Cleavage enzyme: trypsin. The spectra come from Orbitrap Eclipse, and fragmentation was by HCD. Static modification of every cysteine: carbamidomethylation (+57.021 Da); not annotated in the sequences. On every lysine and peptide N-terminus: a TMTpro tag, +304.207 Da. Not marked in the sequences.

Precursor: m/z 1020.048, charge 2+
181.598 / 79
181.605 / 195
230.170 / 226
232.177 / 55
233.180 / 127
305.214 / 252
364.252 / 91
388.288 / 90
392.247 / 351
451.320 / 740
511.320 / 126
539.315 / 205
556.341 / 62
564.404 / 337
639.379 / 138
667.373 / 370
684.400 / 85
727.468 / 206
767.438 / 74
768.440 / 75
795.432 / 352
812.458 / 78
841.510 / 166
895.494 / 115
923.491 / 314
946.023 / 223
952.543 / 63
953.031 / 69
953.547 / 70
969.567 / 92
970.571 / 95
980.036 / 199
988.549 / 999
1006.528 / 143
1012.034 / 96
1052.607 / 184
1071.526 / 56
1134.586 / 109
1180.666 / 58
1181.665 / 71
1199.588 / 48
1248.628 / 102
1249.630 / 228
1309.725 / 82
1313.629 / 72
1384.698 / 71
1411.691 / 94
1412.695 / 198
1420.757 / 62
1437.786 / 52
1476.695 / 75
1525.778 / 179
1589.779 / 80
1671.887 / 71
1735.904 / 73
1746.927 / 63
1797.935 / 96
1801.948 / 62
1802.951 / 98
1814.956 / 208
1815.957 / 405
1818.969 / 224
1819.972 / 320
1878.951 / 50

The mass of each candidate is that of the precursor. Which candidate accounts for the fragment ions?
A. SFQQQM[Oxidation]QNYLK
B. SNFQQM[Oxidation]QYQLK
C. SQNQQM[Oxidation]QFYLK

A, which is SFQQQM[Oxidation]QNYLK.

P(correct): 99%
Peak labels: y1 at 451.320; y2 at 564.404; y3 at 727.468; y4 at 841.510; y5 at 969.567; b1 at 392.247; b2 at 539.315; b3 at 667.373; b4 at 795.432; b5 at 923.491; y5-NH3 at 952.543; y6-CH4SO at 1052.607; y7-CH4SO at 1180.666; b6-CH4SO at 1006.528; b7-CH4SO at 1134.586; b8-CH4SO at 1248.628; b9-CH4SO at 1411.691; a1 at 364.252; a2 at 511.320; a3 at 639.379; a4 at 767.438; a5 at 895.494; whole tag at 305.214; y5-NH3 13C at 953.547; y5 13C at 970.571; y7-CH4SO 13C at 1181.665